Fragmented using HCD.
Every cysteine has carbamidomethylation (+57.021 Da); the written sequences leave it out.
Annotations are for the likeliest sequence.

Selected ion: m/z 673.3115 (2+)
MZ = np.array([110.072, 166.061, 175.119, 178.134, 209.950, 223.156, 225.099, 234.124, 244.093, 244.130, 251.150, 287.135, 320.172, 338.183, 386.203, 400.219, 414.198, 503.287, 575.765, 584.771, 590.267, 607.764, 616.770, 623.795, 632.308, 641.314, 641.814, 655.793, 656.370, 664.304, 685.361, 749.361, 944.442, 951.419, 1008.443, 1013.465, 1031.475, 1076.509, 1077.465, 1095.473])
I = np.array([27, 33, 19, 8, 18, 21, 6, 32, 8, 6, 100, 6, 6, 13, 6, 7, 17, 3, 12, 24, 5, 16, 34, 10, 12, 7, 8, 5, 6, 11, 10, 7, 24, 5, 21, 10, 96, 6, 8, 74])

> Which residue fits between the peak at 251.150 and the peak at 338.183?
The step is 87.033; serine (S) has residue mass 87.032 and matches it.

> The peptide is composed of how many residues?
Residues: 12.

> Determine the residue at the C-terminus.
The residue is arginine (R).

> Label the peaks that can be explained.
175.119 (y1), 749.361 (y6), 951.419 (y8), 1008.443 (y9), 1095.473 (y10), 616.770 (y11^2+), 251.150 (b2), 338.183 (b3), 287.135 (y2-NH3), 685.361 (y6-CH4SO), 944.442 (y9-CH4SO), 1031.475 (y10-CH4SO), 1077.465 (y10-H2O), 584.771 (y11-CH4SO^2+), 607.764 (y11-H2O^2+), 320.172 (b3-H2O), 223.156 (a2), 641.314 (parent-CH4SO^2+), 664.304 (parent-H2O^2+), 225.099 (int HS), 110.072 (immonium H), 641.814 (parent-CH4SO^2+ isotope)

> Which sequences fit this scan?
LHSGSDM[Oxidation]VQAER
Probability correct: 0.99